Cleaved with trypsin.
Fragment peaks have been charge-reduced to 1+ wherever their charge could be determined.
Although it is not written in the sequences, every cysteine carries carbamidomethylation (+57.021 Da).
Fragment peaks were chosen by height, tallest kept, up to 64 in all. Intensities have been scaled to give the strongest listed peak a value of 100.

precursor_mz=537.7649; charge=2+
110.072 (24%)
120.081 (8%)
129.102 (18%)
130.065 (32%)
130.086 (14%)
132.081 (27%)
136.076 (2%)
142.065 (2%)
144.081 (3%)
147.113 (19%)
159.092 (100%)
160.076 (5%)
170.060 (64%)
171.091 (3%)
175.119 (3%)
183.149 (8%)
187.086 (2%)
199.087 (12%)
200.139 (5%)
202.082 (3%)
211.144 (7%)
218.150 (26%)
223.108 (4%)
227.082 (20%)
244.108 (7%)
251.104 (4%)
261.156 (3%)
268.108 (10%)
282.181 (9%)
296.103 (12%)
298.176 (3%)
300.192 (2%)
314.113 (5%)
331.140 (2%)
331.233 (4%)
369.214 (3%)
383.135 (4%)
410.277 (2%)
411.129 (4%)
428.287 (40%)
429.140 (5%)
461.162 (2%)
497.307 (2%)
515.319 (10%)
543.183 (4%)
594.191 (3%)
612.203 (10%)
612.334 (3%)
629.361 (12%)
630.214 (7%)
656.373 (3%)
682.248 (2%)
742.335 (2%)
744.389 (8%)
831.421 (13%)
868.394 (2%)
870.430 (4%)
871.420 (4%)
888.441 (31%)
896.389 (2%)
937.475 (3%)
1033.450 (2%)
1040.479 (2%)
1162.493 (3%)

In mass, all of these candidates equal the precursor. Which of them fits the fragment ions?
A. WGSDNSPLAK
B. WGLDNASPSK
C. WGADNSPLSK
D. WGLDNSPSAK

Best fit: A

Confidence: 99%
Ion assignments: 129.102 y1-H2O; 130.086 y1-NH3; 147.113 y1; 159.092 immonium W; 183.149 internal-PL-CO; 200.139 y2-H2O; 202.082 internal-NS; 211.144 internal-PL; 218.150 y2; 244.108 b2; 282.181 internal-PLA; 298.176 internal-SPL; 331.140 b3; 331.233 y3; 369.214 internal-SPLA; 410.277 y4-H2O; 428.287 y4; 497.307 y5-H2O; 515.319 y5; 543.183 b5-NH3; 612.334 y6-NH3; 629.361 y6; 630.214 b6-NH3; 744.389 y7; 831.421 y8; 870.430 y9-H2O; 871.420 y9-NH3; 888.441 y9